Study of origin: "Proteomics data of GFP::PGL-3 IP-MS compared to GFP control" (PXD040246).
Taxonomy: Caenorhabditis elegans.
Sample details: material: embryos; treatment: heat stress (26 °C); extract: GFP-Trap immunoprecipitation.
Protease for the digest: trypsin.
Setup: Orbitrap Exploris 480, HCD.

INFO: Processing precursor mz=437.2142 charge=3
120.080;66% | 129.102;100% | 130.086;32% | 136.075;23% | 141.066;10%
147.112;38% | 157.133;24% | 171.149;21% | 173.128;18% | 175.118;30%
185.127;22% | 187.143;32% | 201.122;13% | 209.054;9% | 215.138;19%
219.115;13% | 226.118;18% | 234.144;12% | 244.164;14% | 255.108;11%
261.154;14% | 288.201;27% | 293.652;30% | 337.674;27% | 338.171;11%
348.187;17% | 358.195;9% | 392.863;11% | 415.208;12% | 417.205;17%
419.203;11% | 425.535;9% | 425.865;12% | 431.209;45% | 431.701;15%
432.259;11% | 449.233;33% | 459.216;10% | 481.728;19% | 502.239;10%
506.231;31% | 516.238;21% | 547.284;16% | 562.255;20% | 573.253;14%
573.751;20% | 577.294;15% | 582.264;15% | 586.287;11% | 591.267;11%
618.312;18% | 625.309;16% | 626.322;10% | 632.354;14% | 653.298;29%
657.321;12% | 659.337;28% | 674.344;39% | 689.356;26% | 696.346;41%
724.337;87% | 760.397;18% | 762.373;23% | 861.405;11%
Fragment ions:
immonium F 120.080
y1-H2O+ 129.102
y1-NH3+ 130.086
y1+ 147.112
b2-NH3+ 255.108
y2+ 261.154
y5++ 293.652
y3+ 348.187
b3+ 419.203
b7++ 431.209
y4+ 449.233
b8++ 481.728
b4+ 506.231
b9-H2O++ 516.238
b10-H2O++ 573.253
b10-NH3++ 573.751
b10++ 582.264
y5+ 586.287
a5+ 625.309
b5+ 653.298
y6+ 657.321
a6+ 696.346
b6+ 724.337
b7+ 861.405
Matches:
1. DRFSFAHTSNK, 99%
Modified residues: none | Calculated mass: 1308.6211 Da | Explained intensity: 51% | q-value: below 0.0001 | Source protein: Protein disulfide-isomerase (pdi-3, G5ED07) | Protein's organism: Caenorhabditis elegans | Observed mass: 1308.621 Da | Residues whose order the peaks leave open: D1-F3